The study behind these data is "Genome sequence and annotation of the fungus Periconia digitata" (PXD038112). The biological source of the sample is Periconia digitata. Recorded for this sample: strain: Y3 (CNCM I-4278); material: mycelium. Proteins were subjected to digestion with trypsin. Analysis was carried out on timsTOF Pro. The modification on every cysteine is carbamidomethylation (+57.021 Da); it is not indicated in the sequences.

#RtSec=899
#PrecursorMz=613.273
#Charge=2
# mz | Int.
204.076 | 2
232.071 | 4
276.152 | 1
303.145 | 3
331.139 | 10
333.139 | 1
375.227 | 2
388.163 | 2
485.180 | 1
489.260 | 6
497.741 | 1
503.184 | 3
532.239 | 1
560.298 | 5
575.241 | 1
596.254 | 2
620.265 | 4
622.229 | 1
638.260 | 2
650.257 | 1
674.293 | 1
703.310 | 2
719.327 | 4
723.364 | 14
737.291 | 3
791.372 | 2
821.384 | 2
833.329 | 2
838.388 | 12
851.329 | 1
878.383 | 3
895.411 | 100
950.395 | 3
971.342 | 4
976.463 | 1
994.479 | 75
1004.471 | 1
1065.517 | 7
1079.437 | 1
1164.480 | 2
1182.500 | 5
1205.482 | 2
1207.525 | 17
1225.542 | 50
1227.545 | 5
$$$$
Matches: {"CAVGDYANVEK": 0.99}
Modifications: only the fixed ones; Intensity explained: 84%; From protein: NADP-dependent mannitol dehydrogenase (PDIGIT_LOCUS2583, A0A9W4U528); Position in protein: 79-89; Taxon: Periconia digitata; Order taken from the database: none
Annotated peaks: 204.076 [a2] | 232.071 [b2] | 276.152 [y2] | 303.145 [a3] | 331.139 [b3] | 375.227 [y3] | 388.163 [b4] | 485.180 [b5-H2O] | 489.260 [y4] | 497.741 [y9^2+] | 503.184 [b5] | 560.298 [y5] | 723.364 [y6] | 737.291 [b7] | 833.329 [b8-H2O] | 838.388 [y7] | 851.329 [b8] | 878.383 [y8-NH3] | 895.411 [y8] | 950.395 [b9] | 976.463 [y9-H2O] | 994.479 [y9] | 1065.517 [y10] | 1079.437 [b10] | 1225.542 [precursor]